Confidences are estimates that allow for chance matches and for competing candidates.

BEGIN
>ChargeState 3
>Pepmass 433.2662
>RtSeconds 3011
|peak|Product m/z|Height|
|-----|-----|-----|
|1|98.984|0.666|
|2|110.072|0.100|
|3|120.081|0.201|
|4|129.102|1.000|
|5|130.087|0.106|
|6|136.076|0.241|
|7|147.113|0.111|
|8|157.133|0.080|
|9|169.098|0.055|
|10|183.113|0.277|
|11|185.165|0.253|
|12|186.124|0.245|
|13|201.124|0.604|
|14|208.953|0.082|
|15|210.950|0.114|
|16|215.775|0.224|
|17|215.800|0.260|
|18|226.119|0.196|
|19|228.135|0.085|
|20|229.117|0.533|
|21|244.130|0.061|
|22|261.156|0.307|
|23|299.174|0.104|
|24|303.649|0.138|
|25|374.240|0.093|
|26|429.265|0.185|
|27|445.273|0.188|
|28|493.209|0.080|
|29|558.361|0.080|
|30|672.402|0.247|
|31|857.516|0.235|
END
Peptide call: LDLVGKNLAINK [0.99]
Modified residues: none
Formula: C58H104N16O17
Bonds covered: 8 of 11
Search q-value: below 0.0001
Neutral mass: 1296.777 Da
Order not shown by the fragments: L1-D2, L3-V4, G5-K6
Peak annotations:
y1-H2O: 129.102
y1-NH3: 130.087
y1: 147.113
a2: 201.124
b2: 229.117
y2-NH3: 244.130
y2: 261.156
y3: 374.240
y8++: 429.265
y4: 445.273
y5: 558.361
y6: 672.402
y8: 857.516

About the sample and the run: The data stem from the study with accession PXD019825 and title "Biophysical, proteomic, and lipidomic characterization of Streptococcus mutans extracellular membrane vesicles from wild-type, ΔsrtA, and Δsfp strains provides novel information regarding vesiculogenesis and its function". Organism(s): Streptococcus mutans serotype C. Sample conditions: material: cytoplasmic membrane; medium: Terleckyj defined medium; genotype: srtA deletion. Enzyme: trypsin. Acquisition instrument: Q Exactive HF.